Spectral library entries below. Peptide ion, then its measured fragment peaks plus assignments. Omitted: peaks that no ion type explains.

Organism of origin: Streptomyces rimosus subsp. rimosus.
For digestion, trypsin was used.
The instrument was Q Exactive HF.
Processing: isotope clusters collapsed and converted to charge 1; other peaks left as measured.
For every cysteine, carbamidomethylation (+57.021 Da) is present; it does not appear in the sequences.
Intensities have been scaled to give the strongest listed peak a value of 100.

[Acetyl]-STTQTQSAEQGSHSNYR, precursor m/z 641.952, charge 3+
136.0753 31 Y immonium
158.0926 16 y1-NH3
175.1196 100 y1
213.0872 54 b2-H2O
314.1370 17 b3-H2O
466.2076 32 y8-NH3++
539.2532 36 y4
618.2733 64 y11++
673.7981 23 y12-NH3++
676.3220 13 y5
820.3802 57 y7
948.4238 33 y8
1077.4709 16 y9
1148.5306 15 y10
1235.5435 34 y11
1464.6538 38 y13
ID confidence: confident

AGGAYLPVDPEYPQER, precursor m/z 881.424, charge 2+
136.0762 14 Y immonium
175.1197 17 y1
186.0883 6 b3
229.1319 6 a4
257.1250 14 b4
292.1284 2 int. GAY
304.1623 3 y2
312.1559 13 int. PVD
349.1523 4 int. GGAY
392.1940 17 a5
402.1765 4 b5-H2O
420.1890 15 b5
425.2407 3 int. LPVD
505.2795 12 a6
512.2490 3 y4-NH3
529.2752 13 y4
533.2733 5 b6
615.2974 3 y10++
692.3389 13 y5
918.4331 100 y7
1033.4575 6 y8
1132.5380 3 y9
1229.5833 89 y10
1342.6619 5 y11
ID confidence: confident

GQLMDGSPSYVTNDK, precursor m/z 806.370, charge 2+
129.1028 13 y1-H2O
130.0862 3 y1-NH3
136.0751 4 Y immonium
147.1119 4 y1
158.0923 3 a2
169.0613 20 b2-NH3
173.1282 3 int. VT-CO
185.0910 3 int. SP
186.0879 100 b2
201.1222 6 int. VT
217.1376 8 int. LM-CO
230.0764 2 int. ND
245.1320 3 int. LM
262.1400 5 y2
272.1230 4 int. SPS
282.1450 3 b3-NH3
299.1721 41 b3
348.1553 3 int. PSY
359.1548 5 y3-NH3
360.1564 5 int. LMD
376.1814 7 y3
447.2213 6 int. PSYV
459.2187 4 y4-H2O
460.2058 3 y4-NH3
477.2315 34 y4
576.3007 16 y5
689.2892 2 b7
739.3585 7 y6
826.3881 3 y7
906.4216 5 y8-NH3
923.4498 60 y8
1010.4750 8 y9
1067.5067 32 y10
1164.5266 2 y11-H2O
1165.5039 4 y11-NH3
1182.5284 35 y11
1313.5768 16 y12
1426.6353 4 y13
ID confidence: confident

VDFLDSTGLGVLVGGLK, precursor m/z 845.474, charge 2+
120.0813 100 F immonium
129.1018 12 y1-H2O
147.1125 7 y1
187.1084 6 a2
215.1025 15 b2
228.1340 14 int. GLG
362.1704 21 b3
374.2392 28 y4
376.1860 8 int. DFL
473.3074 10 y5
586.3920 7 y6
685.4533 5 y7
742.4866 14 y8
912.5930 19 y10
948.4618 6 b9
1013.6388 6 y11
1215.6912 29 y13
1328.7750 7 y14
ID confidence: confident